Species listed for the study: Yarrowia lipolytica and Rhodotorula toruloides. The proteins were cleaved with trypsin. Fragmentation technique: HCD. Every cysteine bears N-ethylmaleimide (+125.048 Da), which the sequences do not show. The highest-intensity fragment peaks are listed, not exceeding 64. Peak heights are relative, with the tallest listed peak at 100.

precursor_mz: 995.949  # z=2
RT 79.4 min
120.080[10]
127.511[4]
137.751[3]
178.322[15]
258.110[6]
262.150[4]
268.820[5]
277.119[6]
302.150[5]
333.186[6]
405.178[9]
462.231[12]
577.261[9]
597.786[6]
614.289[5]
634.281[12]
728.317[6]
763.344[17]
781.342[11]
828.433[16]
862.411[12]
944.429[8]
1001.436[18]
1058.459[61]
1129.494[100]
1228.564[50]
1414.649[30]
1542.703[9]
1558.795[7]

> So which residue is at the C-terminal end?
Residue: arginine (R).

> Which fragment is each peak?
ion	m/z
immonium F	120.080
EQ internal	258.110
y2+	262.150
FE internal	277.119
b3-H2O+	302.150
y3+	333.186
FEQ internal	405.178
y4+	462.231
b5+	577.261
y6+	634.281
b6+	763.344
y7+	781.342
b7+	862.411
y9+	1001.436
y10+	1058.459
y11+	1129.494
y12+	1228.564
b13+	1414.649
y14+	1542.703

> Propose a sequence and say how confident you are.
ATFEQWVAGGYFGDEASR (confident)

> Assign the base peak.
Peak at m/z 1129.494, assigned y11+: the last 11 residues (AGGYFGDEASR), charge 1+.

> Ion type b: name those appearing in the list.
b5, b6, b7 and b13.